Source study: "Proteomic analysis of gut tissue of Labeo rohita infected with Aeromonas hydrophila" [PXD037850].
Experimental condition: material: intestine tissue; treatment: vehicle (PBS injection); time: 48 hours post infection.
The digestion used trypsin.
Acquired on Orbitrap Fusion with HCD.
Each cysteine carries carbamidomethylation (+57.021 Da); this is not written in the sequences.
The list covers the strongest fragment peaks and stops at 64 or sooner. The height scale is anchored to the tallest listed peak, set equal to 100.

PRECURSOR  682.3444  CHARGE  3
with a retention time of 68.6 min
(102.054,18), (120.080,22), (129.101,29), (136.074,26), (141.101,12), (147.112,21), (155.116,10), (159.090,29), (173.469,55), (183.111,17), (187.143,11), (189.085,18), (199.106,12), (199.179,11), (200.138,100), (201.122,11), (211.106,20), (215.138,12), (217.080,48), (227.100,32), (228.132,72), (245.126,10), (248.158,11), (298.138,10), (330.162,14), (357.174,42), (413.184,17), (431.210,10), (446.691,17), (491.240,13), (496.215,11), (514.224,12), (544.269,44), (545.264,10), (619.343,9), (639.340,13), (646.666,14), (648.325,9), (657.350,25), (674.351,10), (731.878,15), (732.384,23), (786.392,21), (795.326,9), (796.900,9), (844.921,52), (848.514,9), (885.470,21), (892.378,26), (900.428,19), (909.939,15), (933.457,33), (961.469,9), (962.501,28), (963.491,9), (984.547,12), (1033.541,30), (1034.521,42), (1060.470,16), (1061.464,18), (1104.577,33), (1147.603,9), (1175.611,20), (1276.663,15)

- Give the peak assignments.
  147.112 (y_1), 248.158 (y_2), 491.240 (y_4), 619.343 (y_5), 962.501 (y_8), 1033.541 (y_9), 1104.577 (y_10), 1175.611 (y_11), 1276.663 (y_12), 731.878 (y_13++), 844.921 (y_15++), 228.132 (b_2), 357.174 (b_3), 129.101 (y_1-H2O), 900.428 (y_16-H2O++), 211.106 (b_2-NH3), 200.138 (a_2), 514.224 (internal PEWT), 102.054 (immonium E), 159.090 (immonium W), 732.384 (y_13++ isotope)

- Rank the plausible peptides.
  NLEPEWTAAATEIKDQTK (prob. 99%)

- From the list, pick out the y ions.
  y1, y2, y4, y5, y8, y9, y10, y11, y12, y13 and y15.

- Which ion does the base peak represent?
  The annotation at m/z 200.138 is a_2, which stands for the first 2 residues (NL), charge 1+, minus CO.